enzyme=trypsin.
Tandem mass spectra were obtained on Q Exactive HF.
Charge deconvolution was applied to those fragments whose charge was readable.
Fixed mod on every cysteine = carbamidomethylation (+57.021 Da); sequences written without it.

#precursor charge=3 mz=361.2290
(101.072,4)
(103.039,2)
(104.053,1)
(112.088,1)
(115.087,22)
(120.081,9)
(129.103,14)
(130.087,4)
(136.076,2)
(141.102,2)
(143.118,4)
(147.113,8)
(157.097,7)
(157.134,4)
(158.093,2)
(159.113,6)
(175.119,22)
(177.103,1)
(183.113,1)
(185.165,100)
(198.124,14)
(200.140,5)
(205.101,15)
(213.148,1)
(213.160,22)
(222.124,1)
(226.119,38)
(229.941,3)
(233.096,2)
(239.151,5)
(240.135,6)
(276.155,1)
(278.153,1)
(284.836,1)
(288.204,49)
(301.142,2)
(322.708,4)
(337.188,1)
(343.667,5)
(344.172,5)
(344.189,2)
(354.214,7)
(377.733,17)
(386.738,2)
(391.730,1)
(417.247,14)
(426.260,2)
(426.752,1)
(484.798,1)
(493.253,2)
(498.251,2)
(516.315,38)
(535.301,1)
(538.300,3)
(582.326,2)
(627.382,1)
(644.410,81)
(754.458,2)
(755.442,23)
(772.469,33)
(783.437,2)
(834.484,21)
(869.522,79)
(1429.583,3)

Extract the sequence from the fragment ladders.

At charge 3+, a precursor m/z of 361.2290 gives a neutral mass of 1080.665 Da.

y ions: C-terminus first, starting mass water plus a proton (19.018):
y1 175.119: +156.101 = R
y2 288.204: +113.085 = L/I
y3 417.247: +129.043 = E
y4 516.315: +99.068 = V
y5 644.410: +128.095 = K
y6 772.469: +128.059 = Q
y7 869.522: +97.053 = P
Remainder from the last y ion to MH+: 212.15 = maybe L/I + V; order not shown

The steps fix <gap 212.15>PQKVELR, where a mass stands for residues that they leave open. Each L may be isoleucine.

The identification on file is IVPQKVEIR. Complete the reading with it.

212.15 = IV (calculated 212.152)
Whole peptide: calculated 1080.666 Da, measured 1080.665.

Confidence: 99%
Peak identities: y1 175.119, y2 288.204, y3 417.247, y4 516.315, y5 644.410, y5(2+) 322.708, y6 772.469, y6(2+) 386.738, y7 869.522, y8(2+) 484.798, b2 213.160, y1-NH3 158.093, y5-NH3 627.382, y6-H2O 754.458, y6-NH3 755.442, y6-H2O(2+) 377.733, y7-H2O(2+) 426.260, y7-NH3(2+) 426.752, a2 185.165, int(PQ-CO) 198.124, int(PQ) 226.119, int(PQK) 354.214, int(PQKVE) 582.326, Imm-Q 101.072, Imm-R-NH3 112.088